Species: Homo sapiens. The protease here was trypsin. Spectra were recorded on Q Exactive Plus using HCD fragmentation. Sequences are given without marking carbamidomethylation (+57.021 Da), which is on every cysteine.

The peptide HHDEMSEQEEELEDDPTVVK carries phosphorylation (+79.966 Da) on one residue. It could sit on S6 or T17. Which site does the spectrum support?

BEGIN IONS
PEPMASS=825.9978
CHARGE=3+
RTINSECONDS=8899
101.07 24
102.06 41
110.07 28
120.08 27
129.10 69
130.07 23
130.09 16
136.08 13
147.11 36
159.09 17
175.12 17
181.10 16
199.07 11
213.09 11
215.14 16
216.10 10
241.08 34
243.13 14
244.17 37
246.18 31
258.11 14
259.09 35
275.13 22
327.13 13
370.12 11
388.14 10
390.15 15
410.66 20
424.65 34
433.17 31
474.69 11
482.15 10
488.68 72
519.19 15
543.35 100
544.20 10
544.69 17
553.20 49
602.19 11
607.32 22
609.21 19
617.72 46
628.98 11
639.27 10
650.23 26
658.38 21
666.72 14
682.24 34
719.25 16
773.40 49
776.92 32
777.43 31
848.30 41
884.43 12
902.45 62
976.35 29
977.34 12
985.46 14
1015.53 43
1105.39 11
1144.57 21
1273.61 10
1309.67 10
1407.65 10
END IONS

The observation of y5 at 543.35, y7 at 773.40 and y8 at 902.45 is consistent with S6 and inconsistent with T17. The site is S6, and the peptide is written HHDEMS[Phospho]EQEEELEDDPTVVK.

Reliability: 99%
Marked peaks: y5 543.35 | b8-H3PO4(2+) 488.68 | y1-H2O 129.10 | y8 902.45 | y7 773.40 | b9-H3PO4(2+) 553.20 | b10-H3PO4(2+) 617.72 | y9 1015.53 | b7-H3PO4 848.30 | Imm-E 102.06 | y1 147.11 | EE internal 259.09 | EE-H2O internal 241.08 | b7-H3PO4(2+) 424.65 | b11-H3PO4(2+) 682.24 | y2 246.18 | b8-H3PO4 976.35 | Imm-H 110.07 | b5 650.23 | Imm-Q 101.07 | b2 275.13 | y10 1144.57 | y6 658.38 | y4-NH3(2+) 215.14 | b6-H3PO4 719.25 | y1-NH3 130.09 | b3 390.15 | b4 519.19 | EL internal 243.13 | EQ internal 258.11 | b10(2+) 666.72 | y8-H2O 884.43 | b9-H3PO4 1105.39 | b9(2+) 602.19 | EEE-H2O internal 370.12 | DP internal 213.09 | y11 1273.61 | EEE internal 388.14